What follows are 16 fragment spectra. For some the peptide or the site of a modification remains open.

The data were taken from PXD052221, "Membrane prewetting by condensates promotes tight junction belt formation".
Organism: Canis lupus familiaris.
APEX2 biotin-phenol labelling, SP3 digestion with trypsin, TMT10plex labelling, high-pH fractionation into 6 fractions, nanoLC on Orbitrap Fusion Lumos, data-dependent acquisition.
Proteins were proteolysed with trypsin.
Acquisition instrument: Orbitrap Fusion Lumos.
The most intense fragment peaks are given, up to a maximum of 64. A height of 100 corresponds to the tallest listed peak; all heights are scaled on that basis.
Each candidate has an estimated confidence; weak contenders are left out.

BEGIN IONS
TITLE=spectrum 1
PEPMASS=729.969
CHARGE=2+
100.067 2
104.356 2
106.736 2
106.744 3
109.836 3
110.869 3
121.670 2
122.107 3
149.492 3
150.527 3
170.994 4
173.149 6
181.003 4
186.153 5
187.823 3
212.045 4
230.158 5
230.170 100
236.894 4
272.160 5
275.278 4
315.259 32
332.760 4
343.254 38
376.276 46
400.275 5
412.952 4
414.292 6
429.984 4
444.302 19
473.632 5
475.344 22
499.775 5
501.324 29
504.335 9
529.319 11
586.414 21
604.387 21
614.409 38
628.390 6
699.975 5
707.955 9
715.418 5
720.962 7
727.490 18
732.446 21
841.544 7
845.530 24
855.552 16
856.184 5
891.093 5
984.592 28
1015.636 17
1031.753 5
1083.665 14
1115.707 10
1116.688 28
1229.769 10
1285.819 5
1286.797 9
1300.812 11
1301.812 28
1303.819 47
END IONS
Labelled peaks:
  376.28 y1 +K(+229.16)
  475.34 y2 +V
  604.39 y3 +E
  732.45 y4 +Q
  845.53 y5 +L
  1015.64 y7 +GI
  1116.69 y8 +T
  343.25 b1 +(+229.16)-L
  444.30 b2 +T
  501.32 b3 +G
  614.41 b4 +I
  727.49 b5 +L
  855.55 b6 +Q
  984.59 b7 +E
  1083.67 b8 +V
  715.42 y4-NH3
  315.26 a1
  586.41 a4
  720.96 parent-H2O(2+)
  272.16 internal TGI
  230.17 whole tag
Shortlist:
1) (+229.16)-LTGILQEVK(+229.16): 0.99
PTMs: a TMT 6/10/11-plex tag on the N-terminus and a TMT 6/10/11-plex tag on K9
Formula: C61[13C]8H121N13[15N]2O18
Intensity explained: 66%
Cleavages seen: 8 of 8
Taxon: Canis lupus
Neutral mass: 1457.923 Da

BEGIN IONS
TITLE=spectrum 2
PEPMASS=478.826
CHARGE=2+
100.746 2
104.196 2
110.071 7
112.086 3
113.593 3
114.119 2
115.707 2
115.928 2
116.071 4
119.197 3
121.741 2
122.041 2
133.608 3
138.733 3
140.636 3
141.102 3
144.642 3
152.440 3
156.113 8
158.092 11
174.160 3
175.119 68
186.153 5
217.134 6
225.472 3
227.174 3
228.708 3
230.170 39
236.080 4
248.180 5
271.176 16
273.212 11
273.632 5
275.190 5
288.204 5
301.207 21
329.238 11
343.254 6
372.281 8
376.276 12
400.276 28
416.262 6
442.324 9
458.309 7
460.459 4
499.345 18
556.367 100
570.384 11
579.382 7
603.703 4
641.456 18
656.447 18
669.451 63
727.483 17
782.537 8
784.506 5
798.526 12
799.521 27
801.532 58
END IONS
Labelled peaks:
  175.12 y1 +R
  288.20 y2 +L
  458.31 y4 +GL
  656.45 y6 +VV
  301.21 b1 +(+229.16)-A
  400.28 b2 +V
  499.35 b3 +V
  556.37 b4 +G
  669.45 b5 +L
  782.54 b6 +L
  158.09 y1-NH3
  271.18 y2-NH3
  273.21 a1
  372.28 a2
  641.46 a5
  227.17 internal LL
  112.09 Imm-R-NH3
  230.17 whole tag
Shortlist:
1) (+229.16)-AVVGLLR: 0.98
PTMs: a TMT 6/10/11-plex tag on the N-terminus
Formula: C41[13C]4H82N11[15N]O10
Intensity explained: 61%
Cleavages seen: 6 of 6
Taxon: Canis lupus
Neutral mass: 955.637 Da

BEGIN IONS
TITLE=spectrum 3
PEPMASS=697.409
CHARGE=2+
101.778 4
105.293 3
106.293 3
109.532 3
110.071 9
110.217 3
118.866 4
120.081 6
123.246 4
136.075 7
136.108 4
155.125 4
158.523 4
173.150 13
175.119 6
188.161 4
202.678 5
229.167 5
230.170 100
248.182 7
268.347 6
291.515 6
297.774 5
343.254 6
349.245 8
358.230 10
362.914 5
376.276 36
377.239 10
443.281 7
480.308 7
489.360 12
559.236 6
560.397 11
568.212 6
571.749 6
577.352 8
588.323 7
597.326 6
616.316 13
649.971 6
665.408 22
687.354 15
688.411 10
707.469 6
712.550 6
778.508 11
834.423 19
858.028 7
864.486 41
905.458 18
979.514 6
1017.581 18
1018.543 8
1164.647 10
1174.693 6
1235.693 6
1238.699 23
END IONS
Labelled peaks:
  376.28 y1 +K(+229.16)
  489.36 y2 +L
  560.40 y3 +A
  707.47 y4 +F
  778.51 y5 +A
  358.23 b1 +(+229.16)-Q
  616.32 b3 +EE
  687.35 b4 +A
  834.42 b5 +F
  905.46 b6 +A
  1018.54 b7 +L
  588.32 a3
  688.41 parent-H2O(2+)
  120.08 Imm-F
  230.17 whole tag
Shortlist:
1) (+229.16)-QEEAFALK(+229.16): 0.99
PTMs: a TMT 6/10/11-plex tag on the N-terminus and a TMT 6/10/11-plex tag on K8
Formula: C58[13C]8H106N12[15N]2O18
Intensity explained: 46%
Cleavages seen: 6 of 7
Neutral mass: 1392.803 Da

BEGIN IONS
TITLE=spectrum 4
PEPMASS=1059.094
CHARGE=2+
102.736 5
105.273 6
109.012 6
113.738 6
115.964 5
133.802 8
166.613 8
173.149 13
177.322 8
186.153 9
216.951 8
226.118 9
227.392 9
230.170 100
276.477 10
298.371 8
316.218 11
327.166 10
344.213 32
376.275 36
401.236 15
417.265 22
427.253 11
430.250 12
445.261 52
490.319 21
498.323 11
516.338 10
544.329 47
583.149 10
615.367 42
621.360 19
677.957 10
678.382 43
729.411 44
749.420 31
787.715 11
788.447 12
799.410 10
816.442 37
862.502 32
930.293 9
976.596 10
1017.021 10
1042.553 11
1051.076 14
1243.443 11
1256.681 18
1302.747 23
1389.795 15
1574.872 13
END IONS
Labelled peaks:
  376.28 y1 +K(+229.16)
  490.32 y2 +N
  621.36 y3 +M
  678.38 y4 +G
  749.42 y5 +A
  862.50 y6 +L
  344.21 b1 +(+229.16)-N
  445.26 b2 +T
  544.33 b3 +V
  615.37 b4 +A
  729.41 b5 +N
  816.44 b6 +S
  427.25 b2-H2O
  799.41 b6-NH3
  316.22 a1
  417.27 a2
  516.34 a3
  788.45 a6
  226.12 internal PQ
  327.17 internal PQT
  230.17 whole tag
Shortlist:
1) (+229.16)-NTVANSPQTLLAGMNK(+229.16): 0.99
PTMs: a TMT 6/10/11-plex tag on the N-terminus and a TMT 6/10/11-plex tag on K16
Formula: C85[13C]8H159N23[15N]2O28S
Intensity explained: 67%
Cleavages seen: 12 of 15
Neutral mass: 2116.173 Da

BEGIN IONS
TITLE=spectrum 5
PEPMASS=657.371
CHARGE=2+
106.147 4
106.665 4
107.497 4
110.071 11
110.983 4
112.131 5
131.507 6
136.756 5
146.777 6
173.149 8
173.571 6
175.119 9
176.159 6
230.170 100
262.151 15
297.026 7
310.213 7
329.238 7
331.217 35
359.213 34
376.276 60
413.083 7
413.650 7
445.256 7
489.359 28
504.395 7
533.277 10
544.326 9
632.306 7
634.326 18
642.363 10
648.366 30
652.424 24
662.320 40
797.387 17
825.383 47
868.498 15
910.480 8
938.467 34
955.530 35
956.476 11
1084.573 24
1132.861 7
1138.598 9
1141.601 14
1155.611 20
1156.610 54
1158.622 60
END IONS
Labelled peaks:
  376.28 y1 +K(+229.16)
  489.36 y2 +L
  652.42 y3 +Y
  868.50 y5 +SE
  955.53 y6 +S
  359.21 b1 +(+229.16)-E
  533.28 b3 +SS
  662.32 b4 +E
  825.38 b5 +Y
  938.47 b6 +L
  331.22 a1
  634.33 a4
  797.39 a5
  648.37 parent-H2O(2+)
  230.17 whole tag
Shortlist:
1) (+229.16)-ESSEYLK(+229.16): 0.99
PTMs: a TMT 6/10/11-plex tag on the N-terminus and a TMT 6/10/11-plex tag on K7
Formula: C53[13C]8H98N10[15N]2O19
Intensity explained: 58%
Cleavages seen: 6 of 6
Neutral mass: 1312.727 Da

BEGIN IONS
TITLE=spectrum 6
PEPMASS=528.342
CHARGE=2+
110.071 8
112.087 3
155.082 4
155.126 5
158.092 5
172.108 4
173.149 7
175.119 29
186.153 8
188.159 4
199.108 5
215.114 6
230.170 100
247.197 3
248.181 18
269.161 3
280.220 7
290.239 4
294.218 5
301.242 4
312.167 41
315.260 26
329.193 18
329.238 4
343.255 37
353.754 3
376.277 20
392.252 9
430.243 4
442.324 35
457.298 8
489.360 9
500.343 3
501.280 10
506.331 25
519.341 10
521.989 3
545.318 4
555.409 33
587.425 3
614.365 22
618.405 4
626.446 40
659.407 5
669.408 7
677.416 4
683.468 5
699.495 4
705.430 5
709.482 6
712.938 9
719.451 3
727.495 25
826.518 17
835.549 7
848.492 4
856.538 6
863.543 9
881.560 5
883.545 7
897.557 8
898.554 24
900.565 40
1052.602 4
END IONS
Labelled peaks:
  175.12 y1 +R
  329.19 y3 +PG
  430.24 y4 +T
  501.28 y5 +A
  614.37 y6 +I
  329.24 b1 +(+229.16)-V
  442.32 b2 +I
  555.41 b3 +I
  626.45 b4 +A
  727.50 b5 +T
  158.09 y1-NH3
  215.11 y2-NH3
  312.17 y3-NH3
  709.48 b5-H2O
  301.24 a1
  699.50 a5
  519.34 parent-H2O(2+)
  112.09 Imm-R-NH3
  230.17 whole tag
Shortlist:
1) (+229.16)-VIIATPGR: 0.99
PTMs: a TMT 6/10/11-plex tag on the N-terminus
Formula: C45[13C]4H87N12[15N]O12
Intensity explained: 49%
Cleavages seen: 6 of 7
Taxon: Canis lupus
Neutral mass: 1054.669 Da

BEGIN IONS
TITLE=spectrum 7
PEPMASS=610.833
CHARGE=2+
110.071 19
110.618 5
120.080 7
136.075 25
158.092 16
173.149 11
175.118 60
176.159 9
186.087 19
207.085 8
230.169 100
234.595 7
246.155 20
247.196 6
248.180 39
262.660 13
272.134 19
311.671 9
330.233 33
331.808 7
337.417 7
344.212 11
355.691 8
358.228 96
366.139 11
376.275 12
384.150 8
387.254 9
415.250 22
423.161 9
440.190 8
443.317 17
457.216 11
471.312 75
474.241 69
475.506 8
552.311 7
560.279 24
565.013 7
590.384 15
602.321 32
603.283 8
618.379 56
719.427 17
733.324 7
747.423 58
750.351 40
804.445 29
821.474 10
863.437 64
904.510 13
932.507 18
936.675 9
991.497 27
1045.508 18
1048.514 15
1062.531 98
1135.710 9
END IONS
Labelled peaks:
  175.12 y1 +R
  474.24 y4 +GQN
  603.28 y5 +E
  750.35 y6 +F
  863.44 y7 +I
  358.23 b1 +(+229.16)-Q
  471.31 b2 +I
  618.38 b3 +F
  747.42 b4 +E
  804.45 b5 +G
  932.51 b6 +Q
  158.09 y1-NH3
  272.13 y2-NH3
  457.22 y4-NH3
  733.32 y6-NH3
  330.23 a1
  443.32 a2
  590.38 a3
  719.43 a4
  904.51 a6
  602.32 parent-NH3(2+)
  186.09 internal GQ
  120.08 Imm-F
  230.17 whole tag
Shortlist:
1) (+229.16)-QIFEGQNR: 0.99
PTMs: a TMT 6/10/11-plex tag on the N-terminus
Formula: C50[13C]4H86N15[15N]O16
Intensity explained: 63%
Cleavages seen: 7 of 7
Taxon: Canis lupus
Neutral mass: 1219.651 Da

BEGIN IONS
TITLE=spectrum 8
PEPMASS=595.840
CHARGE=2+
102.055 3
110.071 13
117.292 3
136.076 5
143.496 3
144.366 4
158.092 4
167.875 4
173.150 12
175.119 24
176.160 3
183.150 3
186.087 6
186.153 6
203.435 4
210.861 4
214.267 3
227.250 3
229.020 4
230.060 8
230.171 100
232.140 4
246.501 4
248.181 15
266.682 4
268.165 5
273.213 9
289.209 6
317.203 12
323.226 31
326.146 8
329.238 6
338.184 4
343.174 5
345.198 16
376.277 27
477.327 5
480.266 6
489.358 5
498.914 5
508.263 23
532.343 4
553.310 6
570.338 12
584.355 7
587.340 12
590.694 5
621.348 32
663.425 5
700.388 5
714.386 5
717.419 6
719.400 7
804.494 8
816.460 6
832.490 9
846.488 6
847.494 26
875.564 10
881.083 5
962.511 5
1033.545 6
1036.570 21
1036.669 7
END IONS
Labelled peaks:
  175.12 y1 +R
  570.34 y5
  846.49 y7 +YL
  345.20 b1 +(+229.16)-D
  508.26 b2 +Y
  621.35 b3 +L
  158.09 y1-NH3
  343.17 y3-NH3
  553.31 y5-NH3
  700.39 b4-H2O
  317.20 a1
  480.27 a2
  268.17 internal PIG
  136.08 Imm-Y
  230.17 whole tag
Shortlist:
1) (+229.16)-DYLPIGQR: 0.80
Neutral mass: 1189.665 Da

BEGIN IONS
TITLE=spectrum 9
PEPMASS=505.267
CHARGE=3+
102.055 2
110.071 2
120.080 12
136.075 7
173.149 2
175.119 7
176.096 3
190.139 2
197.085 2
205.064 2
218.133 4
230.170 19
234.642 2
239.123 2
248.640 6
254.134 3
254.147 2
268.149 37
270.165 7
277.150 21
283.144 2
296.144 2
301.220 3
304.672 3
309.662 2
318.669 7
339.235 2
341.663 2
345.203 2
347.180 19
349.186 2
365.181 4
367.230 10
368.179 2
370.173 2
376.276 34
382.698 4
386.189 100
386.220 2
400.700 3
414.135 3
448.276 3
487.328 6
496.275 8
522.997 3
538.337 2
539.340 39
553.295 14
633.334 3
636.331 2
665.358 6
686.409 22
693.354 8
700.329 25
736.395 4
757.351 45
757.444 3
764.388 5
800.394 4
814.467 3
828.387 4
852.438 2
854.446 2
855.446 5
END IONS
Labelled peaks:
  376.28 y1 +K(+229.16)
  539.34 y2 +Y
  686.41 y3 +F
  757.44 y4 +A
  814.47 y5 +G
  367.23 b1 +(+229.16)-H
  496.28 b2 +E
  248.64 b2(2+)
  553.30 b3 +G
  277.15 b3(2+)
  700.33 b4 +M(+15.99)
  757.35 b5 +G
  828.39 b6 +A
  636.33 b4-CH4SO
  341.66 b4-H2O(2+)
  693.35 b5-CH4SO
  370.17 b5-H2O(2+)
  764.39 b6-CH4SO
  339.24 a1
  800.39 a6
  205.06 internal GM(+15.99)
  102.06 Imm-E
  110.07 Imm-H
  120.08 Imm-F
  136.08 Imm-Y
  230.17 whole tag
Shortlist:
1) (+229.16)-HEGM(+15.99)GAFYK(+229.16): 0.99
PTMs: a TMT 6/10/11-plex tag on the N-terminus, oxidation on M4 and a TMT 6/10/11-plex tag on K9
Formula: C63[13C]8H106N14[15N]2O18S
Intensity explained: 53%
Cleavages seen: 8 of 8
Neutral mass: 1512.779 Da

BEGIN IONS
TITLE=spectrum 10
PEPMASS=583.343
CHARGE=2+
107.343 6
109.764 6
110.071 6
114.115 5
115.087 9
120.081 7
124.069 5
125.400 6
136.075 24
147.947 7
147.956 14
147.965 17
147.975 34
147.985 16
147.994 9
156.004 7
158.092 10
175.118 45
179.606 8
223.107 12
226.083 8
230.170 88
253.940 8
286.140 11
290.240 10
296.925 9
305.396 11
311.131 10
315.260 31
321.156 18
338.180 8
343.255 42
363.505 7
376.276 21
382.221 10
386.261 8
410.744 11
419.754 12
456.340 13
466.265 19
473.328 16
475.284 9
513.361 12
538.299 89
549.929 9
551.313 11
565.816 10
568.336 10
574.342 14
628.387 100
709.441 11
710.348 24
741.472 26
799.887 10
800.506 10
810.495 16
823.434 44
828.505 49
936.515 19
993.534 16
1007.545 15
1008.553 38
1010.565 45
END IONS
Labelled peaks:
  175.12 y1 +R
  338.18 y2 +Y
  538.30 y4 +LS
  710.35 y6 +GD
  823.43 y7 +L
  343.26 b1 +(+229.16)-I
  456.34 b2 +L
  513.36 b3 +G
  628.39 b4 +D
  741.47 b5 +L
  828.51 b6 +S
  158.09 y1-NH3
  321.16 y2-NH3
  810.50 b6-H2O
  315.26 a1
  800.51 a6
  574.34 parent-H2O(2+)
  286.14 internal LGD
  136.08 Imm-Y
  230.17 whole tag
Shortlist:
1) (+229.16)-ILGDLSYR: 0.99
PTMs: a TMT 6/10/11-plex tag on the N-terminus
Formula: C50[13C]4H89N12[15N]O15
Intensity explained: 56%
Cleavages seen: 7 of 7
Taxon: Canis lupus
Neutral mass: 1164.671 Da

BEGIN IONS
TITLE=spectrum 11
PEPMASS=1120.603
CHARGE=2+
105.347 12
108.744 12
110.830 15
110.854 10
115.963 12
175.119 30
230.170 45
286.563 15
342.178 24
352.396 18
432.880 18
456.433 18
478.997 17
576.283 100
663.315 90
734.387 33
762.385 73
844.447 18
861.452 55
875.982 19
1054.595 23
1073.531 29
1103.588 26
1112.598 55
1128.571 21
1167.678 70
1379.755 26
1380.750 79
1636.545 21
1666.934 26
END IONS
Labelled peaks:
  175.12 y1 +R
  1054.60 y10
  1167.68 y11 +L
  1379.76 y13 +PD
  576.28 b4
  663.32 b5 +S
  762.39 b6 +V
  861.45 b7 +V
  1073.53 b9 +PD
  342.18 y3-NH3
  734.39 a6
  230.17 whole tag
Shortlist:
1) (+229.16)-GSSDSVVPDLPVPTLSTPSR: 0.90
PTMs: a TMT 6/10/11-plex tag on the N-terminus
Formula: C94[13C]4H163N24[15N]O34
Intensity explained: 59%
Cleavages seen: 7 of 19
Taxon: Canis lupus
Neutral mass: 2239.191 Da

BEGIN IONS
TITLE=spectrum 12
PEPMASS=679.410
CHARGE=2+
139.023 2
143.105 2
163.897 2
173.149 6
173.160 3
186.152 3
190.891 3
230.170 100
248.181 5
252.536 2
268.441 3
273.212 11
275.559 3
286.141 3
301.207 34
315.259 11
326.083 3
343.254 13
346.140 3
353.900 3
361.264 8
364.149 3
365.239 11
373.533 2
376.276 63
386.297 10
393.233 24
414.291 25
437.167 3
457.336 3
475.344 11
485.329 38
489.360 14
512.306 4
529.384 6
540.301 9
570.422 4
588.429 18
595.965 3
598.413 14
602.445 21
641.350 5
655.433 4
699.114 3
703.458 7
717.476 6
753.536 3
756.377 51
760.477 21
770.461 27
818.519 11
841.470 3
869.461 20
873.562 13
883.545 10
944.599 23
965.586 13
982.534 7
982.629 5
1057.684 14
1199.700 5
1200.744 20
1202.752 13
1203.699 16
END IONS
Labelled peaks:
  376.28 y1 +K(+229.16)
  489.36 y2 +I
  602.45 y3 +I
  717.48 y4 +D
  818.52 y5 +T
  965.59 y6 +F
  393.23 b1 +(+229.16)-Y
  540.30 b2 +F
  641.35 b3 +T
  756.38 b4 +D
  869.46 b5 +I
  365.24 a1
  512.31 a2
  841.47 a5
  346.14 internal FTD-H2O
  364.15 internal FTD
  230.17 whole tag
Shortlist:
1) (+229.16)-YFTDIIK(+229.16): 0.99
PTMs: a TMT 6/10/11-plex tag on the N-terminus and a TMT 6/10/11-plex tag on K7
Formula: C60[13C]8H106N10[15N]2O16
Intensity explained: 45%
Cleavages seen: 6 of 6
Taxon: Canis lupus
Neutral mass: 1356.805 Da

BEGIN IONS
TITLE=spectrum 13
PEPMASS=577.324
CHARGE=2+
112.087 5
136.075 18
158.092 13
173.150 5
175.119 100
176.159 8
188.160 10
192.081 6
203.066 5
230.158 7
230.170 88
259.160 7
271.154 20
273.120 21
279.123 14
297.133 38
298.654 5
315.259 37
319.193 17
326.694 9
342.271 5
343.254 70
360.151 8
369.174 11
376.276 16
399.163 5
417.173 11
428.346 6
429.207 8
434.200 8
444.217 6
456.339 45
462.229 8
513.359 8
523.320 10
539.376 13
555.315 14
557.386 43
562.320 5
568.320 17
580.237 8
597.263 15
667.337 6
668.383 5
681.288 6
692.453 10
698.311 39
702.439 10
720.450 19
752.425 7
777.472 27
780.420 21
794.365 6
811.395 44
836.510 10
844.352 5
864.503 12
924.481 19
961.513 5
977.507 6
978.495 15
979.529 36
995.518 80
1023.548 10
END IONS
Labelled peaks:
  175.12 y1 +R
  434.20 y4 +GSD
  597.26 y5 +Y
  698.31 y6 +T
  811.40 y7 +I
  343.25 b1 +(+229.16)-L
  456.34 b2 +I
  557.39 b3 +T
  720.45 b4 +Y
  777.47 b5 +G
  864.50 b6 +S
  979.53 b7 +D
  158.09 y1-NH3
  273.12 y2-NH3
  360.15 y3-NH3
  417.17 y4-NH3
  580.24 y5-NH3
  681.29 y6-NH3
  794.37 y7-NH3
  539.38 b3-H2O
  702.44 b4-H2O
  961.51 b7-H2O
  315.26 a1
  428.35 a2
  692.45 a4
  836.51 a6
  568.32 parent-H2O(2+)
  203.07 internal SD
  112.09 Imm-R-NH3
  136.08 Imm-Y
  230.17 whole tag
Shortlist:
1) (+229.16)-LITYGSDR: 0.99
PTMs: a TMT 6/10/11-plex tag on the N-terminus
Formula: C48[13C]4H85N12[15N]O16
Intensity explained: 64%
Cleavages seen: 7 of 7
Neutral mass: 1152.633 Da

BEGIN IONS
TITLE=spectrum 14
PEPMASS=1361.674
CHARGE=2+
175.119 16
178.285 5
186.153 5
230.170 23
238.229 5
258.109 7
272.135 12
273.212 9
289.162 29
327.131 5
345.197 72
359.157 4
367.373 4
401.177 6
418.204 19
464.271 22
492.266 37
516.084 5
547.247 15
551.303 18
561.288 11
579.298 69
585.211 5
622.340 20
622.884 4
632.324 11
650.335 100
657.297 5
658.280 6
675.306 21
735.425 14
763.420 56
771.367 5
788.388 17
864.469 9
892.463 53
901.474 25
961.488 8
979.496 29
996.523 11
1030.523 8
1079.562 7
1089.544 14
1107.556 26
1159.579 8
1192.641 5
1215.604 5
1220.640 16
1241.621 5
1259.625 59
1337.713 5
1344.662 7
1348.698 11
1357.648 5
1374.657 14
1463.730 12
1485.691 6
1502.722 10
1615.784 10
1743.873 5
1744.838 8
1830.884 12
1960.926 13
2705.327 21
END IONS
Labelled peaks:
  175.12 y1 +R
  289.16 y2 +N
  418.20 y3 +E
  547.25 y4 +E
  675.31 y5 +Q
  788.39 y6 +L
  901.47 y7 +L
  1030.52 y8 +E
  1259.63 y10 +TQ
  1374.66 y11 +D
  1502.72 y12 +Q
  1615.78 y13 +L
  1830.88 y15 +SQ
  345.20 b1 +(+229.16)-D
  492.27 b2 +F
  579.30 b3 +S
  650.34 b4 +A
  763.42 b5 +L
  892.46 b6 +E
  979.50 b7 +S
  1107.56 b8 +Q
  1220.64 b9 +L
  1348.70 b10 +Q
  1463.73 b11 +D
  272.14 y2-NH3
  401.18 y3-NH3
  657.30 y5-H2O
  658.28 y5-NH3
  771.37 y6-NH3
  1241.62 y10-H2O
  1485.69 y12-NH3
  561.29 b3-H2O
  632.32 b4-H2O
  961.49 b7-H2O
  1089.54 b8-H2O
  464.27 a2
  551.30 a3
  622.34 a4
  735.43 a5
  864.47 a6
  1079.56 a8
  1192.64 a9
  258.11 internal QE
  359.16 internal TQE
  230.17 whole tag
Shortlist:
1) (+229.16)-DFSALESQLQDTQELLQEENR: 0.99
PTMs: a TMT 6/10/11-plex tag on the N-terminus
Formula: C112[13C]4H185N30[15N]O44
Intensity explained: 88%
Cleavages seen: 19 of 20
Taxon: Canis lupus
Neutral mass: 2721.333 Da

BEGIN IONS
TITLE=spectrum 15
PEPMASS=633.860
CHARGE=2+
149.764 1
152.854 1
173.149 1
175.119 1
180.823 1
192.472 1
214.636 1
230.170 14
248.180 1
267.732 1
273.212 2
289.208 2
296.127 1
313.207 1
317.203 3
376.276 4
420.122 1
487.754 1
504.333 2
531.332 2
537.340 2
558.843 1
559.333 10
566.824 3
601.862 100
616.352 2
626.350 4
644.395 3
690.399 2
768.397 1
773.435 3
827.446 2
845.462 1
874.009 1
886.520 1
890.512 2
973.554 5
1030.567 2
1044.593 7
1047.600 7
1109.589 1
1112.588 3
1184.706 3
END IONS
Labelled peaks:
  376.28 y1 +K(+229.16)
  504.33 y2 +Q
  317.20 b1 +(+229.16)-S
  559.33 b3 +LE
  616.35 b4 +G
  644.40 y4-CH4SO
  773.44 y5-CH4SO
  886.52 y6-CH4SO
  827.45 b6-CH4SO
  289.21 a1
  531.33 a3
  601.86 parent-CH4SO(2+)
  230.17 whole tag
Shortlist:
1) (+229.16)-SLEGM(+15.99)QK(+229.16): 0.90
PTMs: a TMT 6/10/11-plex tag on the N-terminus, oxidation on M5 and a TMT 6/10/11-plex tag on K7
Formula: C48[13C]8H97N11[15N]2O17S
Intensity explained: 70%
Cleavages seen: 5 of 6
Taxon: Canis lupus
Neutral mass: 1265.705 Da

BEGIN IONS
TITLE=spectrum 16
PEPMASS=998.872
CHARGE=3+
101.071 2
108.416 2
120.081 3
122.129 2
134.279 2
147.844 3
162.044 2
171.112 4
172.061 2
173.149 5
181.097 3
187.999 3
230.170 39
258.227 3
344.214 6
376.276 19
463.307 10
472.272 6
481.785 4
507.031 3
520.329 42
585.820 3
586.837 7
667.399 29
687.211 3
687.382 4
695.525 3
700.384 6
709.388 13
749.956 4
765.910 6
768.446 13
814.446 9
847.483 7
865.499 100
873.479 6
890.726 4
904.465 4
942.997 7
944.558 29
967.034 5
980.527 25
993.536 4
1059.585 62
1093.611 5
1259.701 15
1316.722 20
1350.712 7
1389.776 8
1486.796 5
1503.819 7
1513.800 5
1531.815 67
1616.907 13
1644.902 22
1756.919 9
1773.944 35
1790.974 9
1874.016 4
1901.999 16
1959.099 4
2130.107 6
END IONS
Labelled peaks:
  376.28 y1 +K(+229.16)
  463.31 y2 +S
  520.33 y3 +G
  667.40 y4 +F
  768.45 y5 +T
  865.50 y6 +P
  980.53 y7 +D
  1093.61 y8 +I
  1350.71 y10 +EQ
  344.21 b1 +(+229.16)-N
  472.27 b2 +Q
  944.56 b4 +K(+229.16)D
  1059.59 b5 +D
  586.84 b6(2+) +L
  1259.70 b7 +S
  1316.72 b8 +G
  709.39 b9(2+) +T
  1531.82 b10 +N
  1644.90 b11 +L
  1773.94 b12 +E
  1902.00 b13 +Q
  2130.11 b15 +ID
  847.48 y6-H2O
  700.38 b9-H2O(2+)
  1513.80 b10-H2O
  814.45 b11-NH3(2+)
  1756.92 b12-NH3
  943.00 b13-NH3(2+)
  1503.82 a10
  1616.91 a11
  1874.02 a13
  101.07 Imm-Q
  120.08 Imm-F
  230.17 whole tag
Shortlist:
1) (+229.16)-NQK(+229.16)DDLSGTNLEQIDPTFGSK(+229.16): 0.99
PTMs: a TMT 6/10/11-plex tag on the N-terminus, a TMT 6/10/11-plex tag on K3 and a TMT 6/10/11-plex tag on K21
Formula: C121[13C]12H215N30[15N]3O44
Intensity explained: 86%
Cleavages seen: 19 of 20
Neutral mass: 2993.594 Da